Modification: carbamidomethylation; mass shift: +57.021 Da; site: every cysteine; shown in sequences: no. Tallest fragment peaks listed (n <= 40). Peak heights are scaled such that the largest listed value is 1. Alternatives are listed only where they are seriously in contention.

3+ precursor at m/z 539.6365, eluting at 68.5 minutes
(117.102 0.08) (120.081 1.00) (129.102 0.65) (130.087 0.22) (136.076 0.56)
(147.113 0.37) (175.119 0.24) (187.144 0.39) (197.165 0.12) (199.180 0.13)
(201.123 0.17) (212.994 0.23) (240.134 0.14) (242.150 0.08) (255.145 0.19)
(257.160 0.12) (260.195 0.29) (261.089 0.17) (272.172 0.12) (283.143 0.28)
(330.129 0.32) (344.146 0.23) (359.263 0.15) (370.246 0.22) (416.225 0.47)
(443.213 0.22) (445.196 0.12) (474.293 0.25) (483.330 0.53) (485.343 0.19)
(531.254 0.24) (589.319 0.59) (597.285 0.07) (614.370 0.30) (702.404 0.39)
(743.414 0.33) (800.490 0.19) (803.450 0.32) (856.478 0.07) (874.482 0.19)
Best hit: KQILMEATLN(+0.98)DVIK
Posterior probability: 99%
Mods: deamidation on N10 | Elemental formula: C71H125N17O23S | Intensity explained: 66% | Bond coverage: 12 of 13 | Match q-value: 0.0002 | Source protein: Uncharacterized protein (DPMN_135829, A0A9D4JC29) | Protein's organism: Dreissena polymorpha | Precursor neutral mass: 1615.888 Da
Annotation:
m/z 120.081: b2-H2O 2+
m/z 129.102: y1-H2O
m/z 130.087: y1-NH3
m/z 147.113: y1
m/z 240.134: b2-NH3
m/z 242.150: QI internal
m/z 257.160: b2
m/z 260.195: y2
m/z 261.089: ME internal
m/z 330.129: N(+0.98)DV internal
m/z 344.146: LN(+0.98)D internal
m/z 359.263: y3
m/z 370.246: b3
m/z 443.213: LN(+0.98)DV internal
m/z 445.196: TLN(+0.98)D internal
m/z 474.293: y4
m/z 483.330: b4
m/z 589.319: y5
m/z 614.370: b5
m/z 702.404: y6
m/z 743.414: b6
m/z 803.450: y7
m/z 856.478: y8-H2O
m/z 874.482: y8

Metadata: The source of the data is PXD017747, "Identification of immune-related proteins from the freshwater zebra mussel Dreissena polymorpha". Sample from Dreissena polymorpha. The digest was prepared with trypsin. The mass spectrometer used for acquisition was Q Exactive HF.